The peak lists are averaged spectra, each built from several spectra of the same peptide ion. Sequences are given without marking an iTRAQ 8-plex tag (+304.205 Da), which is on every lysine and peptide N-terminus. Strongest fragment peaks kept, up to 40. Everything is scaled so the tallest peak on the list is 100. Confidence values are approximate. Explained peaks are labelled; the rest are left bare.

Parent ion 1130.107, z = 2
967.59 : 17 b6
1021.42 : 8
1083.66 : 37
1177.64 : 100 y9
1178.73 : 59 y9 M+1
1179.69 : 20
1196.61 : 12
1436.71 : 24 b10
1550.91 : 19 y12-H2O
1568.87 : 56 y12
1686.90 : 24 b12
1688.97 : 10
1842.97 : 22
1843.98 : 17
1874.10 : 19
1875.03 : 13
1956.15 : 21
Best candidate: LGTDYIDLLQIHWPDR (prob. 90%)
PTMs: only the fixed ones; Matched intensity: 63%; Bond coverage: 5 of 15; Order not shown by the fragments: L1-D4, Y5-I6, L8-Q10, I11-H12, W13-R16

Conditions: Sample origin: Arabidopsis thaliana. The data were collected using CID fragmentation. Fragment masses are of low resolution, good to about 0.5 m/z.